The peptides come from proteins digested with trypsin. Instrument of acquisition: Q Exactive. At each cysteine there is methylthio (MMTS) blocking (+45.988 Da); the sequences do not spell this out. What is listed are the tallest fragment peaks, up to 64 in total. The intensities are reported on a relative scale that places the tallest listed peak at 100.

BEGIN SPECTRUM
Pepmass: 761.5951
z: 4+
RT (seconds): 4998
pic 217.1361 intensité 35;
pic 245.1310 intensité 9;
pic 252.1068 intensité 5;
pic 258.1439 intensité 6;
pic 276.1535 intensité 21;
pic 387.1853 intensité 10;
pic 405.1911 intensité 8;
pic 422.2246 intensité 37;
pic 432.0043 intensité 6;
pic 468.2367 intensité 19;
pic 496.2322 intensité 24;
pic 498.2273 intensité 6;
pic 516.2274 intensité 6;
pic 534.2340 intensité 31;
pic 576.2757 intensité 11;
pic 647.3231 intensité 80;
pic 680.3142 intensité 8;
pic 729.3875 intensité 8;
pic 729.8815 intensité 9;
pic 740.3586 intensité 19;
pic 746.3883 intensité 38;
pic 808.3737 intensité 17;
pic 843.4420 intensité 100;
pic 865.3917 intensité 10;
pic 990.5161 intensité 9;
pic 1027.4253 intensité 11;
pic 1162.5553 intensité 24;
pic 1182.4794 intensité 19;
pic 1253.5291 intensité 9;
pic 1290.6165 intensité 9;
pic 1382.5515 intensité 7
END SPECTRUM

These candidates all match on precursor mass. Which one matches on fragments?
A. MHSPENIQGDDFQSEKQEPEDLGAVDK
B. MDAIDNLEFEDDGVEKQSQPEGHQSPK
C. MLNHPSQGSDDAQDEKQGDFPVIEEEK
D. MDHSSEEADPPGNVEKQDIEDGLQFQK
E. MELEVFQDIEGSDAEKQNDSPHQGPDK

Answer: C
Match counts for b and y ions: 1 for A, 1 for B, 18 for C, 0 for D and 1 for E.

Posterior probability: 99%
Peak labels: [(843.4420, "y7"), (647.3231, "y5"), (746.3883, "y6"), (422.2246, "y7²⁺"), (217.1361, "a2"), (534.2340, "y4"), (496.2322, "b4"), (1162.5553, "y10"), (276.1535, "y2"), (468.2367, "a4"), (1182.4794, "b11"), (808.3737, "b7"), (1027.4253, "b19²⁺"), (387.1853, "y3-H2O"), (865.3917, "b8"), (245.1310, "b2"), (1253.5291, "b12"), (990.5161, "y8"), (1290.6165, "y11"), (680.3142, "b6"), (405.1911, "y3"), (516.2274, "y4-H2O"), (258.1439, "y2-H2O"), (252.1068, "internal NH")]